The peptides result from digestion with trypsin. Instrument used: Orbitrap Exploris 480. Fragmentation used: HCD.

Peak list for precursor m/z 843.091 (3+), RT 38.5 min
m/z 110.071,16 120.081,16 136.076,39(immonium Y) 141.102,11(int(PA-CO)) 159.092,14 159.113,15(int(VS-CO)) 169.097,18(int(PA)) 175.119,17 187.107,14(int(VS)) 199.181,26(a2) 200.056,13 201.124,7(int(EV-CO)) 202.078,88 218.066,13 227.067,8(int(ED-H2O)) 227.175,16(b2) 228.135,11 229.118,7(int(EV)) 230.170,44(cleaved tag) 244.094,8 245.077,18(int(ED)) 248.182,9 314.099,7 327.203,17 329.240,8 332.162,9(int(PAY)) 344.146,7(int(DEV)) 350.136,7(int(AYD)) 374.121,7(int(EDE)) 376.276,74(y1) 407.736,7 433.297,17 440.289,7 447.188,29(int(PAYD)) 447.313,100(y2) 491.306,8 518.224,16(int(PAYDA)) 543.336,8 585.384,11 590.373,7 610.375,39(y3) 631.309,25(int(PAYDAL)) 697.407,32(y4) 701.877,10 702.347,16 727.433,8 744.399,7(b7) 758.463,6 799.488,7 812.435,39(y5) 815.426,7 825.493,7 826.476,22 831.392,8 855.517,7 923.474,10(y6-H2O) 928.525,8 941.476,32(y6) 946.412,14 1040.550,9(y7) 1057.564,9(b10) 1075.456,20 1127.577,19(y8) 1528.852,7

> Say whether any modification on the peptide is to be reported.
Yes, the peptide carries a TMT 6/10/11-plex tag on K21.

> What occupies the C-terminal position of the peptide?
Lysine, written K.

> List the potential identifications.
ILPAYDALAEDEVSVEDSYAK(tmt) - confident

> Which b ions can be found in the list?
b2, b7 and b10.

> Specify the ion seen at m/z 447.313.
The signal at m/z 447.313 corresponds to y2, namely the last 2 residues (AK), charge 1+.

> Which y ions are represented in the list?
y1, y2, y3, y4, y5, y6, y7 and y8.

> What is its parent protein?
PKD domain-containing protein (EU348_11675, A0A411DN53, Chryseobacterium indologenes), residues 197 to 217.